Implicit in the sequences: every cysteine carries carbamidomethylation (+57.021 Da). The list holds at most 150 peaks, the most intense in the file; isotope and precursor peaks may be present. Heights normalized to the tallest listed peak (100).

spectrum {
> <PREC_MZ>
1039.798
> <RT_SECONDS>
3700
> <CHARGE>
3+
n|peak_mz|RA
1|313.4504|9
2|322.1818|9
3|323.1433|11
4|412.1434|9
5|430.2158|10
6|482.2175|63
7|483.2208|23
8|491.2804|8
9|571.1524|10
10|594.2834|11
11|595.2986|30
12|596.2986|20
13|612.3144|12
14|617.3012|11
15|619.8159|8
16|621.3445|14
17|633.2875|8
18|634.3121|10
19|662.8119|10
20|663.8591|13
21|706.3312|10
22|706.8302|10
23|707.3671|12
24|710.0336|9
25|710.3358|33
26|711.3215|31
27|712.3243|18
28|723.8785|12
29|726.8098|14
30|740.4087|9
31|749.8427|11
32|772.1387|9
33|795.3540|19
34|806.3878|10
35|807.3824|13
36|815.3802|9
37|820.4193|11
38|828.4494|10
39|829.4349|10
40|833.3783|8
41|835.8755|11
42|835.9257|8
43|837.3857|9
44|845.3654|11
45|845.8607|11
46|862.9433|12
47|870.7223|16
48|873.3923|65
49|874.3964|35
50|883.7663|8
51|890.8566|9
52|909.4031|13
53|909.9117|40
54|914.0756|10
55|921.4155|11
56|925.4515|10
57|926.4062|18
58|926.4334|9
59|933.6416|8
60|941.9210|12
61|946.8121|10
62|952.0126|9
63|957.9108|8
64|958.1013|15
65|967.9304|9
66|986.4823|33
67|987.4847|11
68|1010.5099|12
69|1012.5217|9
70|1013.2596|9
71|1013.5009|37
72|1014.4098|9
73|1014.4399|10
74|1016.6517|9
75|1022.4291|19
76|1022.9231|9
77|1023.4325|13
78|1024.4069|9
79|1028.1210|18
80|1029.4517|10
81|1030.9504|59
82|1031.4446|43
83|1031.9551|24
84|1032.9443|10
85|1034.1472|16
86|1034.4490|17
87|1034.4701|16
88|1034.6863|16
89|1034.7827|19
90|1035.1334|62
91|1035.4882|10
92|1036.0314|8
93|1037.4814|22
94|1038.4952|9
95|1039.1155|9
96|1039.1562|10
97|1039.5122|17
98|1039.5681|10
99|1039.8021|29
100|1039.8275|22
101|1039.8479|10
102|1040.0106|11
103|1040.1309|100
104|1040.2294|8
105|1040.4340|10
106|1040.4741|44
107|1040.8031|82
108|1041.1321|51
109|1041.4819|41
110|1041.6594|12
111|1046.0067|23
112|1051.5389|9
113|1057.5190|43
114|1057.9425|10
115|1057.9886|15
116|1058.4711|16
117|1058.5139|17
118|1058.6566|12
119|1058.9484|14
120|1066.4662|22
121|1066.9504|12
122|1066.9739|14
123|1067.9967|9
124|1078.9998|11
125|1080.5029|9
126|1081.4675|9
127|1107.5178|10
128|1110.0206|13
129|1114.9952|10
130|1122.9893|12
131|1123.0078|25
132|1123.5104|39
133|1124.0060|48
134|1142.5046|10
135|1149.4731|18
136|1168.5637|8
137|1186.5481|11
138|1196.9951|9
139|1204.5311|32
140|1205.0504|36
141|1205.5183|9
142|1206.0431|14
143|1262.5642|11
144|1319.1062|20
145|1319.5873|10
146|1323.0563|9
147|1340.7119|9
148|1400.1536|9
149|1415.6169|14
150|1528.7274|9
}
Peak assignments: y6 873.3923; y3 482.2175; b17^2 1030.9504; b19^2 iso2 1124.0060; y8 1057.5190; b17^2 iso1 1031.4446; b19^2 iso1 1123.5104; y6 iso1 874.3964; y5 710.3358; y7 986.4823; b20^2 1204.5311; y4 595.2986; prec^3 1039.8021; b19^2 1123.0078; b17^2 iso2 1031.9551; y3 iso1 483.2208; b18^2 1066.4662; y4 iso1 596.2986; b17-NH3^2 1022.4291; b13^2 795.3540; y18^2 1149.4731; y14^2 926.4062; b18^2 iso1 1066.9739; y11 1415.6169; b17-NH3^2 iso2 1023.4325; b15^2 909.4031; y7 iso1 987.4847; y9 1186.5481; y13-H2O^2 835.8755; b7 820.4193; b18-NH3^2 1057.9425; y16-NH3^2 1032.9443; b12-H2O^2 706.3312; b12-H2O^2 iso1 706.8302; b17-NH3^2 iso1 1022.9231; y2 322.1818; y12 1528.7274; y15-H2O^2 967.9304; y9-H2O 1168.5637; b16-NH3^2 957.9108
Top hit: VHQLVENTDETYCIDNEALYDICFR
Match confidence: almost certain
Modifications: only the fixed ones
Monoisotopic mass: 3116.3856 Da
Backbone bonds with an ion: 13 of 24
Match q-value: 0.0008
Peptide ends: one end was not made by the enzyme
Residues the ladder does not order: V1-N7, T8-T11, Y12-C13, F24-R25

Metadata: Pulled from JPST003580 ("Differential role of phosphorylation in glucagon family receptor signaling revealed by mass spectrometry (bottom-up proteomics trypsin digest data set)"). The sample was taken from Homo sapiens. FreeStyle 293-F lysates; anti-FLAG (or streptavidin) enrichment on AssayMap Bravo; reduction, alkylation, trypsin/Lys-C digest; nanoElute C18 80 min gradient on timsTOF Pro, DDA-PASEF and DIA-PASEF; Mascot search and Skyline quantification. Sample details: strain: FreeStyle 293-F; material: cells; treatment: biotinylated GCGR agonist; dose: 1 µM; time: 10 min. Digestion: trypsin.